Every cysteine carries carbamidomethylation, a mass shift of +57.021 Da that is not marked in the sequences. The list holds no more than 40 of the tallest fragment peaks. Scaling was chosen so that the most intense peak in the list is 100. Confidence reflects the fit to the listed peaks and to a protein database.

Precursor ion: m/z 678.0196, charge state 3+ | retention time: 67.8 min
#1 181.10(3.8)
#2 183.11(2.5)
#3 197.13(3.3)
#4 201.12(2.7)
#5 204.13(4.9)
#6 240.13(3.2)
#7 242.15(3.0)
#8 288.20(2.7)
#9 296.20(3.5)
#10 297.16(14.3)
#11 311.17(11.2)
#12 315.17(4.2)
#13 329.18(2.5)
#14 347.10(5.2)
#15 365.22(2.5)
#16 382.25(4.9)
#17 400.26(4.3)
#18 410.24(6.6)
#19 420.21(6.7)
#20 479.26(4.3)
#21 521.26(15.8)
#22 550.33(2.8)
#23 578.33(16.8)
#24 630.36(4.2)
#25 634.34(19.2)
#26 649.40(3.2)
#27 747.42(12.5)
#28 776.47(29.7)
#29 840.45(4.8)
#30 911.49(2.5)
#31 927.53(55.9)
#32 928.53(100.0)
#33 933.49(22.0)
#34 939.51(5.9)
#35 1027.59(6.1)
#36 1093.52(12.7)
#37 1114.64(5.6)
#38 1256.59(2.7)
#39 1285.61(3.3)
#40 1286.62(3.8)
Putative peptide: VPPNGLVVYCGEILTSEGK
Probability: 99%
Modifications: only the fixed ones
Molecular formula: C90H146N22O29S
Precursor error: +1.1 ppm
Explained intensity: 40%
Cleavages seen: 10 of 18
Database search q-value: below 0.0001
Protein match: eRF1/Pelota-like N-terminal domain-containing protein (SMACR_08845, A0A8S8ZVL2)
Location: 88-106
Organism: Sordaria macrospora
Observed mass: 2031.037 Da
Order taken from the database: V1-P2, P3-L6, G11-E12, S16-E17, G18-K19
Ions assigned: 776.47 -> b8, 933.49 -> y9, 634.34 -> y6, 578.33 -> b6, 521.26 -> y5, 1093.52 -> y10, 747.42 -> y7, 420.21 -> y4, 347.10 -> int. CGE, 204.13 -> y2, 479.26 -> int. PPNGL, 315.17 -> y3-H2O, 1286.62 -> b12 13C, 197.13 -> b2, 1285.61 -> b12, 550.33 -> a6, 1256.59 -> y11

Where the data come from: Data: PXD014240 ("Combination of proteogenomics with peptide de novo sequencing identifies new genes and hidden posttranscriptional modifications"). This one is from Sordaria macrospora. Sample conditions: strain: R19027 (wild type); genotype: wild type; genome: PRJNA391581; material: mycelium; time: 7 days; medium: BMM liquid medium; method: trypsin digestion, pH 8. The protein sample was treated with trypsin for digestion.